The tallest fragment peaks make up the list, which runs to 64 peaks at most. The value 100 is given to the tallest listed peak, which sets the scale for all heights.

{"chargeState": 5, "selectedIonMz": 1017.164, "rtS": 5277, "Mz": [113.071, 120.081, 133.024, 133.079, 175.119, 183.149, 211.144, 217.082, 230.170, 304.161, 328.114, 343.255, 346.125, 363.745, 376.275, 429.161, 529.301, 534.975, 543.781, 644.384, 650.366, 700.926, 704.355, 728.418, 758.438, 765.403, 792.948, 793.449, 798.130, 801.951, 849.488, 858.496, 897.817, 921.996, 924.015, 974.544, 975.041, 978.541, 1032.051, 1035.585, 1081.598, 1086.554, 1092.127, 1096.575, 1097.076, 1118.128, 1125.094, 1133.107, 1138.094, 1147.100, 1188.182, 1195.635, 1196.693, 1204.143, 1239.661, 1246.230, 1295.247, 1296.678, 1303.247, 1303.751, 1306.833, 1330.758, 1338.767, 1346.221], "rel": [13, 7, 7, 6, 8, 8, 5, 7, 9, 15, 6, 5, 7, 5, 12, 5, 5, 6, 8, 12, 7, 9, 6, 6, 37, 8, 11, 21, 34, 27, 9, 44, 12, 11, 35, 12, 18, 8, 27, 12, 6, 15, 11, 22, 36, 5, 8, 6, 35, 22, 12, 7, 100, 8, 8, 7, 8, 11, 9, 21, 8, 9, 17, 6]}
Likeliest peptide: [TMT6plex]-LLESK[TMT6plex]EELDSLMTDETIANVPILILGNK[TMT6plex]IDRPEAISEER
Est. probability: 0.99
Source protein: Small COPII coat GTPase SAR1B (Sar1b, Q9CQC9) | Organism: Mus musculus | Order not shown by the fragments: L2-E7, P21-I24, G26-D30, R31-E33, A34-E37
Peak assignments: 1196.693 -> y19++, 858.496 -> b11++, 758.438 -> b9++, 1097.076 -> b15++ 13C, 1138.094 -> b16-H2O++, 924.015 -> b12++, 798.130 -> y19+++, 1032.051 -> b14++, 801.951 -> b10++, 1147.100 -> b16++, 1096.575 -> b15++, 793.449 -> b10-H2O++ 13C, 1303.751 -> y21++ 13C, 975.041 -> b13++ 13C, 1338.767 -> y22++, 304.161 -> y2, 1086.554 -> y9, 644.384 -> b7++, 974.544 -> b13++, 1188.182 -> y19-NH3++, 921.996 -> y14++, 792.948 -> b10-H2O++, 1303.247 -> y21++, 849.488 -> b11-H2O++, 230.170 -> intact tag, 700.926 -> b8++, 175.119 -> y1, 978.541 -> y15++, 183.149 -> int PI-CO, 543.781 -> y9++, 217.082 -> int ES, 1246.230 -> y20++, 346.125 -> int TDE, 328.114 -> int TDE-H2O, 704.355 -> y6, 211.144 -> int PI, 343.255 -> b1

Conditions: The sample was obtained from Mus musculus. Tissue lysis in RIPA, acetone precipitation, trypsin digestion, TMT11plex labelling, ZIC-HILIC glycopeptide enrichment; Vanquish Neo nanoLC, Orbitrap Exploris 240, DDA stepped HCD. The protein sample was treated with trypsin for digestion. MS/MS on Orbitrap Exploris 240, fragmentation by HCD.